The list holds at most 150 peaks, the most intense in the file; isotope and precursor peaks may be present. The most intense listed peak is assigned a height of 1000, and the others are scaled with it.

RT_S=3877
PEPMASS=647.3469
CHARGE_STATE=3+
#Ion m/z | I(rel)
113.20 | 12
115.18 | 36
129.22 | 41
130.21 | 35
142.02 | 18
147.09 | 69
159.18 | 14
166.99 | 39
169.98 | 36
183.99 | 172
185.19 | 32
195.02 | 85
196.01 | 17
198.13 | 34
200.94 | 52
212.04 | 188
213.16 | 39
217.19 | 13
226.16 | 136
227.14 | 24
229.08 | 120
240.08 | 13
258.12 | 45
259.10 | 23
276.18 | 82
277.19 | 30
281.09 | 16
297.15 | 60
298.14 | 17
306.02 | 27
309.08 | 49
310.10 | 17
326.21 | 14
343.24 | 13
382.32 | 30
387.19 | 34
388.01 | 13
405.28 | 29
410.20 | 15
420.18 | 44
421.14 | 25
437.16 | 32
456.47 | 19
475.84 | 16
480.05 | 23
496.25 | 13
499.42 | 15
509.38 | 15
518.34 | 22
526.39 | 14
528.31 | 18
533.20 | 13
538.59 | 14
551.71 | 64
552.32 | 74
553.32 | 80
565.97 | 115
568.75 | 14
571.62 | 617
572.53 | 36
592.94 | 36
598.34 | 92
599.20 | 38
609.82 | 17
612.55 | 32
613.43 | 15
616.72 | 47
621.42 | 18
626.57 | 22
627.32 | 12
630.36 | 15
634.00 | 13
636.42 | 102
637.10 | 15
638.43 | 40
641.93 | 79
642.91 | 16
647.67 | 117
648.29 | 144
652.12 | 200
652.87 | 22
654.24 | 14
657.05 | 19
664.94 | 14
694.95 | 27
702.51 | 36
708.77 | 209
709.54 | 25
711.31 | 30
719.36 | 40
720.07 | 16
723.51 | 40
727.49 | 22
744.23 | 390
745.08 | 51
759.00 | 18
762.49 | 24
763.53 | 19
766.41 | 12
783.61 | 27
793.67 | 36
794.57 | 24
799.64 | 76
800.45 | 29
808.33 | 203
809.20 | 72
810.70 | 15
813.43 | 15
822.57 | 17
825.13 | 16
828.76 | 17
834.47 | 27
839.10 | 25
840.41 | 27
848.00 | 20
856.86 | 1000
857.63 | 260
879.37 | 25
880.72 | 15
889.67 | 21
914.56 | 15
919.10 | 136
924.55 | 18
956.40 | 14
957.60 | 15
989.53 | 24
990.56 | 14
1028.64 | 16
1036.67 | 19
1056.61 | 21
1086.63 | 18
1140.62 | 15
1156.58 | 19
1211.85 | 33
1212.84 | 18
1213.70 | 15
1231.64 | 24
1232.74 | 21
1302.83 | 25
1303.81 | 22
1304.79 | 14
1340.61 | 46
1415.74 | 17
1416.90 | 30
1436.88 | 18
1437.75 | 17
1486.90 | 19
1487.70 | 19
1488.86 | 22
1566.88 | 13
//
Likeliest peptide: NNPQALAELRAPLFEEK (0.99)
Molecular formula: C86H138N24O27; Monoisotopic mass: 1939.0163 Da; Error: +1.3 ppm; Matched intensity: 45%; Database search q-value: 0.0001; Protein match: Trigger factor (tig, A9W5F4); Order taken from the database: E8-L9, R10-A11, P12-L13
Interpreted peaks: 147.09 = y1, 276.18 = y2, 405.28 = y3, 552.32 = y4, 762.49 = y6, 989.53 = y8, 1231.64 = y10, 1302.83 = y11, 652.12 = y11++, 708.77 = y12++, 744.23 = y13++, 808.33 = y14++, 856.86 = y15++, 571.62 = y15+++, 229.08 = b2, 694.95 = b13++, 258.12 = y2-H2O, 387.19 = y3-H2O, 212.04 = b2-NH3, 309.08 = b3-NH3, 437.16 = b4-NH3, 388.01 = y3-H2O isotope, 990.56 = y8 isotope, 1232.74 = y10 isotope, 1303.81 = y11 isotope

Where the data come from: The analysed material came from Methylorubrum extorquens PA1. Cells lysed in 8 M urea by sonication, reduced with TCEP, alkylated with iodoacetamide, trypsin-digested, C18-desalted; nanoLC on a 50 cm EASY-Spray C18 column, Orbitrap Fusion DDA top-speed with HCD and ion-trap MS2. Recorded for this sample: strain: PA1; material: bacterial cells; setting: in planta (Arabidopsis thaliana phyllosphere). Peptides were produced with trypsin as the protease. The fragmentation method was HCD, and the measurements were made on Orbitrap Fusion. The fragment scans are low resolution (about ±0.5 m/z).